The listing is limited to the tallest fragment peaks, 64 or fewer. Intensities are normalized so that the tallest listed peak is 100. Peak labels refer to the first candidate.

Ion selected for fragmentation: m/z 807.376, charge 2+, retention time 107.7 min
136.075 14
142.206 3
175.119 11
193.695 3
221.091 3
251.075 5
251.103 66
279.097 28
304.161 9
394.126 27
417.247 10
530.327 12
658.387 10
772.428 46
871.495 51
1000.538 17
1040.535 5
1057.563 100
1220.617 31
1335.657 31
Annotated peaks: 1057.563 y9, 251.103 a2, 871.495 y7, 772.428 y6, 1335.657 y11, 1220.617 y10, 279.097 b2, 394.126 b3, 1000.538 y8, 136.075 Imm-Y, 530.327 y4, 175.119 y1, 658.387 y5, 417.247 y3, 304.161 y2, 1040.535 y9-NH3, 221.091 internal YG
Peptide call: DYDYGEVNQLLER, confident, 99%
Molecular formula: C70H104N18O26 | Theoretical neutral mass: 1612.7369 Da | Matched intensity: 98% | Bonds covered: 11 of 12 | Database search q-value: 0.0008 | Specificity: one end was not made by the enzyme

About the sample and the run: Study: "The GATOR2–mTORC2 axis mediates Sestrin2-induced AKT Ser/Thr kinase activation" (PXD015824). Sample organism: Homo sapiens. Conditions of this sample: strain: HepG2; material: cell lysate; extract: anti-Flag pull-down; time: 24 h after adenovirus. Protein digestion was performed with trypsin. Instrument: Orbitrap Fusion, HCD.